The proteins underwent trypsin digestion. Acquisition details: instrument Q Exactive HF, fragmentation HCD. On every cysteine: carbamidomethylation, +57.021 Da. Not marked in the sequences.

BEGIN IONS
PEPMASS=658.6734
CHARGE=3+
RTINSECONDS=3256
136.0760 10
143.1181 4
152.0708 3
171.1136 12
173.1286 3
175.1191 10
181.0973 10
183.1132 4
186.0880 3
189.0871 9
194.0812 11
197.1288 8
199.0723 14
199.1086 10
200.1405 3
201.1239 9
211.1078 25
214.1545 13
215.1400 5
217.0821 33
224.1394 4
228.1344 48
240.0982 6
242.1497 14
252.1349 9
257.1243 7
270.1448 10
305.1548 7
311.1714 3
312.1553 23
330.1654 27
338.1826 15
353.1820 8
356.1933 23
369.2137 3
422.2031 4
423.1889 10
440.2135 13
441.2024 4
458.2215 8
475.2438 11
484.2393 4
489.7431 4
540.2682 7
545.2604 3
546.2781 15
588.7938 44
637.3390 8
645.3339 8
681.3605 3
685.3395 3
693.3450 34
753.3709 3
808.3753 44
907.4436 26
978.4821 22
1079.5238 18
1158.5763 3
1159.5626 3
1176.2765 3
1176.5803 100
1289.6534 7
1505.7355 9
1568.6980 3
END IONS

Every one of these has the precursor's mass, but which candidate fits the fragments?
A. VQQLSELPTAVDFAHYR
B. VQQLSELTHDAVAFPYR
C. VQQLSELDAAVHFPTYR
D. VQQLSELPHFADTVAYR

Answer: A, VQQLSELPTAVDFAHYR.

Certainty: 99%
Marked peaks: 136.0760 = imm(Y), 143.1181 = internal AV-CO, 171.1136 = internal AV, 173.1286 = internal LS-CO, 175.1191 = y1, 181.0973 = internal PT-H2O, 183.1132 = internal LS-H2O, 189.0871 = internal SE-CO, 199.0723 = internal SE-H2O, 199.1086 = internal PT, 200.1405 = a2, 201.1239 = internal LS, 211.1078 = b2-NH3, 214.1545 = internal QL-CO, 217.0821 = internal SE, 228.1344 = b2, 242.1497 = internal QL, 252.1349 = internal PTA-H2O, 257.1243 = internal QQ, 270.1448 = internal PTA, 312.1553 = internal LSE-H2O, 330.1654 = internal LSE, 338.1826 = y2, 356.1933 = b3, 369.2137 = internal PTAV, 458.2215 = internal QLSE, 475.2438 = y3, 484.2393 = internal PTAVD, 489.7431 = y8++, 540.2682 = y9++, 546.2781 = y4, 588.7938 = y10++, 645.3339 = y11++, 693.3450 = y5, 753.3709 = y13++, 808.3753 = y6, 907.4436 = y7, 978.4821 = y8, 1079.5238 = y9, 1158.5763 = y10-H2O, 1159.5626 = y10-NH3, 1176.5803 = y10, 1289.6534 = y11, 1505.7355 = y13